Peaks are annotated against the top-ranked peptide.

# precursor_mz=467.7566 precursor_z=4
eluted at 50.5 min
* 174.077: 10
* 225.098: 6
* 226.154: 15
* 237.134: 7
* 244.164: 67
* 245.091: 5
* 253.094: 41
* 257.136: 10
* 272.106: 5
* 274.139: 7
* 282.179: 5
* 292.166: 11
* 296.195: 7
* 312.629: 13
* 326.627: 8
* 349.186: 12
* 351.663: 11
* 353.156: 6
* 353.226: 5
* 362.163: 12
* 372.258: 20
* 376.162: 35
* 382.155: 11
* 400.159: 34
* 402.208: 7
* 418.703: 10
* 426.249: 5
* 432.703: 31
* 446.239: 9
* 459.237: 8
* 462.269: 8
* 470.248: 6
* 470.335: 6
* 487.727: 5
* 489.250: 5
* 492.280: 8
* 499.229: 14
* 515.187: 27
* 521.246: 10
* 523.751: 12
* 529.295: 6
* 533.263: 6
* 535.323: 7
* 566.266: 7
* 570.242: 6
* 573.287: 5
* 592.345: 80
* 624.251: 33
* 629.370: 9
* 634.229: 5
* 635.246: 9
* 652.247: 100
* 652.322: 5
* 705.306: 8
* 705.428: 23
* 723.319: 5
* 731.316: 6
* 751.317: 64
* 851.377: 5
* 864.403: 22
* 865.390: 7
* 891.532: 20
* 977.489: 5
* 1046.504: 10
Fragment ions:
- 244.164: y2 +PK
- 372.258: y3 +K
- 535.323: y4 +Y
- 592.345: y5 +G
- 705.428: y6 +L
- 891.532: y8 +SV
- 253.094: b2 +DH
- 400.159: b3 +F
- 515.187: b4 +N[Deamidated]
- 652.247: b5 +H
- 326.627: b5^2+
- 751.317: b6 +V
- 376.162: b6^2+
- 864.403: b7 +I
- 432.703: b7^2+
- 977.489: b8 +L
- 489.250: b8^2+
- 226.154: y2-H2O
- 382.155: b3-H2O
- 634.229: b5-H2O
- 1046.504: b9-H2O
- 523.751: b9-H2O^2+
- 573.287: b10-H2O^2+
- 225.098: a2
- 624.251: a5
- 723.319: a6
- 237.134: int HV
- 292.166: int YK
- 349.186: int GYK
- 446.239: int GYKP
- 462.269: int LGYK
- 499.229: int FN[Deamidated]HV
Best hit: DHFN[Deamidated]HVILSVLGYKPK (confidence 0.99)
Modifications: deamidation on N4; Error: -1.0 ppm; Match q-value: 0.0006; Residues the ladder does not order: D1-H2, S9-V10, P15-K16

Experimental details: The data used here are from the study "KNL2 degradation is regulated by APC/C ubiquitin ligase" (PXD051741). The biological source of the sample is Arabidopsis thaliana. The sample: extract: IgG bead affinity purification, in-gel tryptic digest. Proteolysis: trypsin. The instrument used was maXis.